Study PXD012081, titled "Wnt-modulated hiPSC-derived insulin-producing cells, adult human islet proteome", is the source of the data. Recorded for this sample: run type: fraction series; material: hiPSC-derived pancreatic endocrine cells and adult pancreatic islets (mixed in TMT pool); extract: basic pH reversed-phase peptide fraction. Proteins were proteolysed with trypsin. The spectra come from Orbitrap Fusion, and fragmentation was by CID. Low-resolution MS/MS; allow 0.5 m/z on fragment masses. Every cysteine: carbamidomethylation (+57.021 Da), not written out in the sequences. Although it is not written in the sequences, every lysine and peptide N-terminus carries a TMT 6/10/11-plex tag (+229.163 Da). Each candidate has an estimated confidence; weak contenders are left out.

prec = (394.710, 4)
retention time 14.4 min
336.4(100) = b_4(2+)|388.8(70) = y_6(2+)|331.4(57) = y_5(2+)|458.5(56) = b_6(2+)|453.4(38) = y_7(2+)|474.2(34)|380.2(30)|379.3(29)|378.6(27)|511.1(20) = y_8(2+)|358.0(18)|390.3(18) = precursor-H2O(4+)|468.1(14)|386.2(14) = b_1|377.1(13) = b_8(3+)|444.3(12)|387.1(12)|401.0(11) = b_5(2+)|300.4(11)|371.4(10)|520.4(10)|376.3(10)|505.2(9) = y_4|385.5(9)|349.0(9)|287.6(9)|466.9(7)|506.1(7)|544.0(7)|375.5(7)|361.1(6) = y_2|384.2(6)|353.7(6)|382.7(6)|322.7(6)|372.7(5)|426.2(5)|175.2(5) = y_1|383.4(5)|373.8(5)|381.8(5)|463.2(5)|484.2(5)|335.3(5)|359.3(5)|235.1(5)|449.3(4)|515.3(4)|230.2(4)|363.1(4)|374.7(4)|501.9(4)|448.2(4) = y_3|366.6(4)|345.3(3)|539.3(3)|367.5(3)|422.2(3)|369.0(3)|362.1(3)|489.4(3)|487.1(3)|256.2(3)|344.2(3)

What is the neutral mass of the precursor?
Result 1574.811 Da; calc: (m/z − 1.00728) × 4.

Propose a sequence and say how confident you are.
RGLDEDRGSWR
Confidence: almost certain
Alternatives: n/a

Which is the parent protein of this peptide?
Eukaryotic translation initiation factor 3 subunit A (EIF3A, Q14152), residues 1020 to 1030.

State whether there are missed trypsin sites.
The sequence shows 2: after R1 and R7.